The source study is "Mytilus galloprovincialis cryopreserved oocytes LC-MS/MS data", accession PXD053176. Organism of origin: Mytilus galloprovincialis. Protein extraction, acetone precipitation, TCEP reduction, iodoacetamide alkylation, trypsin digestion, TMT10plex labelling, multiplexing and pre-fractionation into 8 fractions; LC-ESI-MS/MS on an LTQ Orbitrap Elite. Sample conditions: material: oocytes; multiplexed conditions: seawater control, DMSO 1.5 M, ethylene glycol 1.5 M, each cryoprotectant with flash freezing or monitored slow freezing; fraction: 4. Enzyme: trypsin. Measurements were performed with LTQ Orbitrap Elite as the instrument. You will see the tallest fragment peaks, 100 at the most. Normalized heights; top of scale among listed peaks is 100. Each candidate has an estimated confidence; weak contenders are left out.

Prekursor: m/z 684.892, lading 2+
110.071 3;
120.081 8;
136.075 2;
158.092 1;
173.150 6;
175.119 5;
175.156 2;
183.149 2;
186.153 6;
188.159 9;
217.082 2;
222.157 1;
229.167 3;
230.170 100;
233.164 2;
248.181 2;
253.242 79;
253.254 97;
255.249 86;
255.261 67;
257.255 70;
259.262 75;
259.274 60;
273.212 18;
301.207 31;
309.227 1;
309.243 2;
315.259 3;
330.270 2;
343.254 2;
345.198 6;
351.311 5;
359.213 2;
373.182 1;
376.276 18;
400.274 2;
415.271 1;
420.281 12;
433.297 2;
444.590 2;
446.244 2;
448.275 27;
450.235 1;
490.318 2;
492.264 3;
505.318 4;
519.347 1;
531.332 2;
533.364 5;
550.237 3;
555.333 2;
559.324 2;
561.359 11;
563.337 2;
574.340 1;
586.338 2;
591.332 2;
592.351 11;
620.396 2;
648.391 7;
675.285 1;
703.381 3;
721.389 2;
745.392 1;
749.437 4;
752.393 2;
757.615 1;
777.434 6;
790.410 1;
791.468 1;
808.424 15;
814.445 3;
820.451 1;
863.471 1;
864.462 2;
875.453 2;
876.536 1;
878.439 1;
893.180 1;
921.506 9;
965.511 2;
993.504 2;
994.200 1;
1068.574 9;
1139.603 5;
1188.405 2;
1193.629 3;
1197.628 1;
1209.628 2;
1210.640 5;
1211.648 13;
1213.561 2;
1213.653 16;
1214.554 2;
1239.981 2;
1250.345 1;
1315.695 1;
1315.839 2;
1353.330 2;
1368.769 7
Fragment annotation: 230.17 -> tag ion, 301.21 -> b1, 448.28 -> b2, 376.28 -> y1, 273.21 -> a1, 808.42 -> y5, 420.28 -> a2, 592.35 -> y3, 561.36 -> b3, 921.51 -> y6, 1068.57 -> y7, 120.08 -> F immonium, 648.39 -> b4, 1368.77 -> precursor, 777.43 -> b5, 533.36 -> a3, 505.32 -> y2, 749.44 -> a5, 703.38 -> y4-H2O, 721.39 -> y4, 993.50 -> b7, 965.51 -> a7, 620.40 -> a4, 864.46 -> b6, 790.41 -> y5-H2O, 574.34 -> y3-H2O
Best candidate: [TMT6plex]-AFLSESEK[TMT6plex] (0.99)
Molecular formula: C56[13C]8H103N11[15N]2O19
Calculated mass: 1367.7702 Da
Bond coverage: 7 of 7
Protein: Transmembrane protein 143 (MGAL_10B009482, A0A8B6FQ82)
Precursor neutral mass: 1367.769 Da
Order taken from the database: none